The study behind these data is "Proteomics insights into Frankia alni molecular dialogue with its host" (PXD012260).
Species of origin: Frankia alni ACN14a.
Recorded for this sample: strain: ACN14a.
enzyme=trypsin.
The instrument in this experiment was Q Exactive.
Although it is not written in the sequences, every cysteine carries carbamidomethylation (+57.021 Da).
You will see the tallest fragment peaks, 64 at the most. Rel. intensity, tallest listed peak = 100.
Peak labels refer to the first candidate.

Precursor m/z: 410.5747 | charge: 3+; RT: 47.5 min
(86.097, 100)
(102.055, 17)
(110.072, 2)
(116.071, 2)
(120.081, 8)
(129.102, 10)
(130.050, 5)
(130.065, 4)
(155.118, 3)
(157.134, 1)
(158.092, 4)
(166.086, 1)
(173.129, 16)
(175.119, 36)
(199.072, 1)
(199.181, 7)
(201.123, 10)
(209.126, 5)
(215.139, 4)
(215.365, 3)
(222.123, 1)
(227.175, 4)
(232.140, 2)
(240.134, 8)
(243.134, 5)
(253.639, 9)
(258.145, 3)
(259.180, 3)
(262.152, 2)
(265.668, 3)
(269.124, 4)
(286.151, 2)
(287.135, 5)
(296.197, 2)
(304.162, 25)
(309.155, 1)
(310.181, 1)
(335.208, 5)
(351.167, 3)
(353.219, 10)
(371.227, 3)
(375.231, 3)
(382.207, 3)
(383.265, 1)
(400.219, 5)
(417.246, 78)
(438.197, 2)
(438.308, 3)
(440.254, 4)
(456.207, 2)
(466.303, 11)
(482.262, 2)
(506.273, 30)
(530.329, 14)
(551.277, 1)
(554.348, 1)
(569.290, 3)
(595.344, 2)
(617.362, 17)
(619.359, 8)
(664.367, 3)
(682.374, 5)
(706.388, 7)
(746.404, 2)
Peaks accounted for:
| m/z | ion |
|---|---|
| 86.097 | immonium L/I |
| 102.055 | a1 |
| 158.092 | y1-NH3 |
| 173.129 | int(SL-CO) |
| 175.119 | y1 |
| 199.181 | int(LL-CO) |
| 201.123 | int(SL) |
| 209.126 | y3^2 |
| 215.139 | int(LE-CO) |
| 227.175 | int(LL) |
| 240.134 | b2-H2O |
| 243.134 | int(LE) |
| 258.145 | b2 |
| 265.668 | y4^2 |
| 286.151 | y2-H2O |
| 287.135 | y2-NH3 |
| 304.162 | y2 |
| 353.219 | b3-H2O |
| 371.227 | b3 |
| 400.219 | y3-NH3 |
| 417.246 | y3 |
| 466.303 | b4-H2O |
| 530.329 | y4 |
| 595.344 | b5-H2O |
| 617.362 | y5 |
| 682.374 | b6-H2O |
| 746.404 | y6 |
Proposed peptides:
  EKLLESLLER (0.99)
Elemental formula: C54H96N14O18
Calculated mass: 1228.7027 Da
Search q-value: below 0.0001
Neutral mass: 1228.702 Da